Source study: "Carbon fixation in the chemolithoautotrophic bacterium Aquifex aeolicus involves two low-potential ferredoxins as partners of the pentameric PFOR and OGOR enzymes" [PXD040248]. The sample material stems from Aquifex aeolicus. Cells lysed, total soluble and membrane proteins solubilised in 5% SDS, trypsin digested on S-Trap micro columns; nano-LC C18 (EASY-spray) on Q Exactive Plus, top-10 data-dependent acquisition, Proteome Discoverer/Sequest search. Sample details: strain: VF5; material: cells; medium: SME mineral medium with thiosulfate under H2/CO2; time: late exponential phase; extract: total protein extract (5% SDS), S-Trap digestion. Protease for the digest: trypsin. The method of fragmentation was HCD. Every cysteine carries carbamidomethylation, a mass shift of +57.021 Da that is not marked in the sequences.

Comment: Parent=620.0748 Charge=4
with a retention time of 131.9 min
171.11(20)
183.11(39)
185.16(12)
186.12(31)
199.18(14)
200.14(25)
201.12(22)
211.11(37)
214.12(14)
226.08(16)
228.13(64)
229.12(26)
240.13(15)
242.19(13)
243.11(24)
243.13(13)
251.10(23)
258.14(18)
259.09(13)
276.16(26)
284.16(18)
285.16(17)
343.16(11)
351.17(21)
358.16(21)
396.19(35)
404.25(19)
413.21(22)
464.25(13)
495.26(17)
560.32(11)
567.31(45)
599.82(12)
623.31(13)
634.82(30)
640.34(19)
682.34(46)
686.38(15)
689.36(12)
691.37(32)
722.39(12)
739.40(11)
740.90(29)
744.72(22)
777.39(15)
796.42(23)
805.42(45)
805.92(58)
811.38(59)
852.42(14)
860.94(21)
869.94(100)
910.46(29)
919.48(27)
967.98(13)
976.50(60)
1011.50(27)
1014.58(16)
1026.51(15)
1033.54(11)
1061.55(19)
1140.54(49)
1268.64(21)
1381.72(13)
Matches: {"LNQGINVEEVLKETVEDYKEK": 0.99}
PTMs: none | Formula: C108H177N27O39 | Theoretical neutral mass: 2476.2697 Da | Precursor error: +0.2 ppm | Intensity explained: 81% | Cleavages seen: 18 of 20 | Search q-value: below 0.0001 | Residues the ladder does not order: L1-N2, E20-K21
Peak annotations:
y2: 276.16
y3: 404.25
y4: 567.31
y4(2+): 284.16
y5: 682.34
y6: 811.38
y7: 910.46
y8: 1011.50
y9: 1140.54
y10: 1268.64
y10(2+): 634.82
y11: 1381.72
y11(2+): 691.37
y12(2+): 740.90
y13(2+): 805.42
y14(2+): 869.94
y15(2+): 919.48
y16(2+): 976.50
y18(2+): 1061.55
b2: 228.13
b4: 413.21
b6: 640.34
y2-18: 258.14
y13-18(2+): 796.42
y14-18(2+): 860.94
y16-17(2+): 967.98
b2-17: 211.11
b4-17: 396.19
b6-17: 623.31
b7-17: 722.39
a2: 200.14
GI internal: 171.11
TV-18 internal: 183.11
NV-28 internal: 186.12
TV internal: 201.12
NV internal: 214.12
VE internal: 229.12
LK internal: 242.19
NQ internal: 243.11
EE internal: 259.09
GIN internal: 285.16
NVE internal: 343.16
VEE internal: 358.16
y13(2+) iso1: 805.92